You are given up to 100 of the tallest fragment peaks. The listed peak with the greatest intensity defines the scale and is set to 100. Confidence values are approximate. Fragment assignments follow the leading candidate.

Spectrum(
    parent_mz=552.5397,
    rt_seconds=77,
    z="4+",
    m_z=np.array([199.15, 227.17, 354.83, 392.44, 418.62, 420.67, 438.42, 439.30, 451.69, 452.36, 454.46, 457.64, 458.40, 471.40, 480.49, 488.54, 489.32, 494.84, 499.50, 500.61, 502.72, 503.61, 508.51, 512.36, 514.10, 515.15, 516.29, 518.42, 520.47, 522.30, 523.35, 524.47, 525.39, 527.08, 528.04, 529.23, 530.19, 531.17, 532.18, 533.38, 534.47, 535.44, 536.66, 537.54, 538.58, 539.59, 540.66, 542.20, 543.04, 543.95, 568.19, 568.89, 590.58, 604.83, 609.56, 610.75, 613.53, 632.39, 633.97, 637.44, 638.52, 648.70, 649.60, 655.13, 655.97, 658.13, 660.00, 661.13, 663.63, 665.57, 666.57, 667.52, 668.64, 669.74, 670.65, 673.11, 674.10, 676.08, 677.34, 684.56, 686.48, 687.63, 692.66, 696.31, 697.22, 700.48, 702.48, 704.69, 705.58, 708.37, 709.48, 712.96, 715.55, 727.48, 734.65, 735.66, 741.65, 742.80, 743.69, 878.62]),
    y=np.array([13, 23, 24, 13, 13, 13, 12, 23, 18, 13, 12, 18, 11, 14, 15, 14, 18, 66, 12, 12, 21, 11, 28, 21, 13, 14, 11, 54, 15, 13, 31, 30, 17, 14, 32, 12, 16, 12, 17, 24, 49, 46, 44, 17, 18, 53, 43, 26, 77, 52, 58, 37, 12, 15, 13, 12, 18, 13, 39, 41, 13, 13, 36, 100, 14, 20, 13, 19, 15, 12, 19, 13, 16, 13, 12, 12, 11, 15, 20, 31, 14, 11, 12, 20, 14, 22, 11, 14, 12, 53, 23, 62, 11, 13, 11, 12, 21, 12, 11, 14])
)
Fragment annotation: 523.35 = y5; 637.44 = y6 +N; 708.37 = y7 +A; 539.59 = y11^2; 568.19 = y12^2 +G; 633.97 = y13^2 +M; 712.96 = y15^2 +GT; 227.17 = b2 +II; 658.13 = b14^2; 686.48 = b15^2 +G; 528.04 = b11-H2O^2; 684.56 = y14^2 or b7; 638.52 = y6 M+1; 709.48 = y7 M+1
Candidate peptides: {"IITIGSVVGTMGNAGQANYAAAK": "probable"}
Precursor error: -5.4 ppm | Backbone bonds with an ion: 10 of 22 | Measured neutral mass: 2206.130 Da

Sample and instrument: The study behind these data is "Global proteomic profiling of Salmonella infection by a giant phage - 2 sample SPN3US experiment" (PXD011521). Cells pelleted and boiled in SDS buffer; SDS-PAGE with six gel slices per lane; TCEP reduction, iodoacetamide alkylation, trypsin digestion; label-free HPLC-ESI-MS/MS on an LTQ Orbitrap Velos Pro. Protease for the digest: trypsin. Instrument of acquisition: LTQ Orbitrap Velos. Expect fragment mass errors of up to 0.5 m/z.